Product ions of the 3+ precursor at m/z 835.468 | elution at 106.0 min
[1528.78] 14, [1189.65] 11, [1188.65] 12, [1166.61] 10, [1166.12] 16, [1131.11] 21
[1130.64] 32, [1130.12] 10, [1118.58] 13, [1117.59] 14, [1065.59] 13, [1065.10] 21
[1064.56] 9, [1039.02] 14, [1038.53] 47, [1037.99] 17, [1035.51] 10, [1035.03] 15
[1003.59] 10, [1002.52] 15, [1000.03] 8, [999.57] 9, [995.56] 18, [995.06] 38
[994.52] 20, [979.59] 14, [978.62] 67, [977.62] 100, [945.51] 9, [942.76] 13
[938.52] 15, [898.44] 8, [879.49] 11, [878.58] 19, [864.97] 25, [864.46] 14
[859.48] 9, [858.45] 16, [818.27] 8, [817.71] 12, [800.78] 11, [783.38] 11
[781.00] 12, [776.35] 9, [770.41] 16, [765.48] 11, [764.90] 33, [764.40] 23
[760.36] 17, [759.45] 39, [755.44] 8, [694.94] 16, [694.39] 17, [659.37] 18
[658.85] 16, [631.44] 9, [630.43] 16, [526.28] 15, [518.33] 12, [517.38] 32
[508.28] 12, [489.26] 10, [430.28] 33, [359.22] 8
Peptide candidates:
- (+304.21)-LFALEVPEIADGSVEISAIAR (0.99)
Modified residues: a TMTpro tag on the N-terminus; Elemental formula: C107[13C]7H187N25[15N]2O35; Theoretical neutral mass: 2503.3858 Da; Backbone bonds with an ion: 13 of 20; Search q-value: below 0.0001; Neutral mass: 2503.382 Da; Residues whose order the peaks leave open: L1-V6, P7-I9
Annotation: y3 (359.22); y4 (430.28); y5 (517.38); y5 isotope (518.33); y6 (630.43); y6 isotope (631.44); b10 2+ (694.39); y15-H2O 2+ (755.44); y7 (759.45); y7 isotope (760.36); y15 2+ (764.90); y8 (858.45); y8 isotope (859.48); b14-H2O 2+ (864.46); b5 or y17 2+ (878.58); y9 (945.51); b6 (977.62); b6 isotope (978.62); b16 2+ (994.52); y10 (1002.52); y10 isotope (1003.59); b17 2+ (1038.53); b18-H2O 2+ (1064.56); y11 (1117.59); b19 2+ (1130.12); b20 2+ (1166.12); y12 (1188.65); y12 isotope (1189.65)

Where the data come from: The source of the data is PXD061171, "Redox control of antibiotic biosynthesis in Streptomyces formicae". The sample analysed here came from Streptomyces formicae. Protein cleavage by trypsin. Acquisition: CID on Orbitrap Eclipse. Expect fragment mass errors of up to 0.5 m/z.